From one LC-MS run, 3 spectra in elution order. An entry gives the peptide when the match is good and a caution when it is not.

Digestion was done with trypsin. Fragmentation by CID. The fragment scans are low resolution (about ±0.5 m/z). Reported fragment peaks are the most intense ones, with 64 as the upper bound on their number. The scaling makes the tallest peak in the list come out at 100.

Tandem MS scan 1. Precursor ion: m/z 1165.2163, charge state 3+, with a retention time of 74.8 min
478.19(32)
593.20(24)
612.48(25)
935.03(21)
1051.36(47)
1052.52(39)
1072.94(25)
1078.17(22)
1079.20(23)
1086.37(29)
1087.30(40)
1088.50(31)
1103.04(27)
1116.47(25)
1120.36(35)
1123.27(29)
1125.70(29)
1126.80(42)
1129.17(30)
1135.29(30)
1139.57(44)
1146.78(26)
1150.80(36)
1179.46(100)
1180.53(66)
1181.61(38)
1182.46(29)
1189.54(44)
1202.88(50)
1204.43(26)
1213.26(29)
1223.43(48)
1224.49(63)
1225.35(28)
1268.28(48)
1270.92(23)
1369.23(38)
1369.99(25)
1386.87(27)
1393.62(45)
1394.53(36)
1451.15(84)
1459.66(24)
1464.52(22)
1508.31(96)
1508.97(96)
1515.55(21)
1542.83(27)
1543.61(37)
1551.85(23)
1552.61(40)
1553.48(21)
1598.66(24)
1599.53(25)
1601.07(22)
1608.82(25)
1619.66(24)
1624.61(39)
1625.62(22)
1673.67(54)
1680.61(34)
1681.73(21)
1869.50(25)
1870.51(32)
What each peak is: 478.19 -> y4, 593.20 -> y5 +N[+0.9840], 1087.30 -> y9, 1224.49 -> y10 +H, 1394.53 -> y12 +GI, 1552.61 -> y14 +SA, 1515.55 -> y27²⁺, 1051.36 -> b8, 1179.46 -> b9 +Q, 1680.61 -> b14, 1135.29 -> b20²⁺, 1268.28 -> b22²⁺ +HE, 1369.23 -> b24²⁺ +TT, 1451.15 -> b25²⁺ +Y, 1508.31 -> b26²⁺ +N[+0.9840], 1551.85 -> b27²⁺ +S, 1542.83 -> b27-H2O²⁺, 935.03 -> y25³⁺ or y17²⁺, 1673.67 -> b29²⁺ or y29²⁺, 1052.52 -> b8+i, 1180.53 -> b9+i, 1225.35 -> y10+i, 1553.48 -> y14+i
Top hit: FRC[+57.0215]PETLFQPSFIGMESAGIHETTYN[+0.9840]SIMK selected as M+1 (60%) / FRC[+57.0215]PETLFQ[+0.9840]PSFIGMESAGIHETTYNSIMK selected as M+1 (30%)

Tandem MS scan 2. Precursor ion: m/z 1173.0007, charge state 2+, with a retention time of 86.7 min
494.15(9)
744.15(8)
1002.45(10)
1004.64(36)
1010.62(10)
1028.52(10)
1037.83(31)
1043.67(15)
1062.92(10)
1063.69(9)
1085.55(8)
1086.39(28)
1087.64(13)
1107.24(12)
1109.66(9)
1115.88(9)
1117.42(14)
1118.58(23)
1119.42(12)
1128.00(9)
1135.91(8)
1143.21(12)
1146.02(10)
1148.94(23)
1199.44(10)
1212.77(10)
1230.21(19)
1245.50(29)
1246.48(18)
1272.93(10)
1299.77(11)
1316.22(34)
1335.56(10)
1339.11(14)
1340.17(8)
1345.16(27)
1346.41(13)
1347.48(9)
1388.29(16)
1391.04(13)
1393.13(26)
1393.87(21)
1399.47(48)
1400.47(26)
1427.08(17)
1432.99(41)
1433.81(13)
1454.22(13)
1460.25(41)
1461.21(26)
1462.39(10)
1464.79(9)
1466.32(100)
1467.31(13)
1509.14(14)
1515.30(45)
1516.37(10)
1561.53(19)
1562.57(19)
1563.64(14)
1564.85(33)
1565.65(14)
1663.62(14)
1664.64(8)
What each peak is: 1086.39 -> y9, 1199.44 -> y10 +I, 1346.41 -> y11 +F, 1663.62 -> y14 +TTD, 1388.29 -> b11-H2O, 1347.48 -> y11+i, 1664.64 -> y14+i
Top hit: C[+57.0215]NEN[+0.9840]YTTDFIFNLYSEEGK (30%) / C[+57.0215]N[+0.9840]ENYTTDFIFNLYSEEGK (25%) / other (45%)

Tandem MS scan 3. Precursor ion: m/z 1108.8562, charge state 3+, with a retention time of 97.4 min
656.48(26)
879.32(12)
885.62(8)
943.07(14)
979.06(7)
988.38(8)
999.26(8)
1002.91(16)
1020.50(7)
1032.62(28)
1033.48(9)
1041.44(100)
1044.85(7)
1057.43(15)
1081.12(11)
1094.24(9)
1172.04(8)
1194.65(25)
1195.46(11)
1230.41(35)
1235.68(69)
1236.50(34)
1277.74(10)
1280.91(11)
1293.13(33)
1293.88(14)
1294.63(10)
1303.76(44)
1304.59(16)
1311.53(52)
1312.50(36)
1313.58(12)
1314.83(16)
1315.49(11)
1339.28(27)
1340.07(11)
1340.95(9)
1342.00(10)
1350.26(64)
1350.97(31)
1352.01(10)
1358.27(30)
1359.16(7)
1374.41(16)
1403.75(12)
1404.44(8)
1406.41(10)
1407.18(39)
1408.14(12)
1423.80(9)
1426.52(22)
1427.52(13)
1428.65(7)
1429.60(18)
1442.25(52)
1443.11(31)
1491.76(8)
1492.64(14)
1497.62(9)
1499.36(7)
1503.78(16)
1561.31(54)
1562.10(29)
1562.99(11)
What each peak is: 885.62 -> y14²⁺, 943.07 -> y15²⁺ +N[+0.9840], 999.26 -> y16²⁺ +L, 1057.43 -> y17²⁺ +D, 1235.68 -> y20²⁺ +PFI, 1293.13 -> y21²⁺ +D, 1350.97 -> y22²⁺ +N[+0.9840], 1407.18 -> y23²⁺ +I, 1442.25 -> b24²⁺, 1561.31 -> b26²⁺ +TH, 1194.65 -> b11-H2O, 1423.80 -> b13-NH3, 1492.64 -> b25²⁺ or y25²⁺, 1195.46 -> b11-H2O+i
Top hit: VEIVAIN[+0.9840]DPFIDLN[+0.9840]YMVYMFQYDSTHGK (50%) / VEIVAIN[+0.9840]DPFIDLNYMVYMFQ[+0.9840]YDSTHGK (15%) / VEIVAINDPFIDLN[+0.9840]YMVYMFQYDSTHGK selected as M+1 (10%) / other (25%)